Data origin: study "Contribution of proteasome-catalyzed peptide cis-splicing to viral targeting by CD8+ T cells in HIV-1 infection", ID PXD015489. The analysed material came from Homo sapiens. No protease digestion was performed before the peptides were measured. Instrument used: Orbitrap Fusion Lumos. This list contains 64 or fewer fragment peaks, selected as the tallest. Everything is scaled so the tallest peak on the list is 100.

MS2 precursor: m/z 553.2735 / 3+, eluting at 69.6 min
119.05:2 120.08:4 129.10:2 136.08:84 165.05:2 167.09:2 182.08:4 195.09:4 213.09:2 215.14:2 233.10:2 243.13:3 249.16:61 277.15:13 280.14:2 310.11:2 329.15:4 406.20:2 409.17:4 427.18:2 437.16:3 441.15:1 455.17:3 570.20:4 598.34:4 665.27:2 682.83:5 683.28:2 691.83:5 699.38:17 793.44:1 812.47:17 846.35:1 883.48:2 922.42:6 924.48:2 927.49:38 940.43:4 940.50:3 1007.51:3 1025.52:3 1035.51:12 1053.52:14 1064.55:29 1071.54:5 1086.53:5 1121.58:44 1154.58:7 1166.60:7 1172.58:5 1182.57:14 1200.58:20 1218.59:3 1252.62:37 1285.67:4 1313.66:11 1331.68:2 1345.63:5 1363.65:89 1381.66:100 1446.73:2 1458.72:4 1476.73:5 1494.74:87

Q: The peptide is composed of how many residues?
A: Peptide length = 13 residues.

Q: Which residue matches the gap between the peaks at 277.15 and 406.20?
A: The step is 129.05; glutamate (E) has residue mass 129.04 and matches it.

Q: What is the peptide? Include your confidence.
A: YLEMGHDITRLFY
Conf.: 99%
Close rivals: nothing close

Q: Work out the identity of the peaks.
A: 120.08 [F immonium]; 136.08 [Y immonium]; 167.09 [GH-CO internal]; 182.08 [y1]; 195.09 [GH internal]; 215.14 [IT internal]; 243.13 [LE internal]; 249.16 [a2]; 277.15 [b2]; 310.11 [GHD internal]; 329.15 [y2]; 406.20 [b3]; 441.15 [MGHD internal]; 455.17 [EMGH internal]; 598.34 [y4]; 699.38 [y5]; 812.47 [y6]; 846.35 [b7]; 927.49 [y7]; 1064.55 [y8]; 1121.58 [y9]; 1252.62 [y10]; 1363.65 [y11-H2O]; 1381.66 [y11]; 1458.72 [b12-H2O]; 1476.73 [b12]; 1494.74 [y12]

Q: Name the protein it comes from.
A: DNA-directed RNA polymerase II subunit RPB1 (POLR2A, P24928), residues 657 to 669.

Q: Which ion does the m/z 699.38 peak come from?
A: m/z 699.38 is due to y5, that is, the last 5 residues (TRLFY), charge 1+.

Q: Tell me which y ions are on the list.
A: y1, y2, y4, y5, y6, y7, y8, y9, y10, y11 and y12.

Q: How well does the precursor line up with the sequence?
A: The calculated m/z equals 553.2729; accordingly, the error equals +1.0 ppm.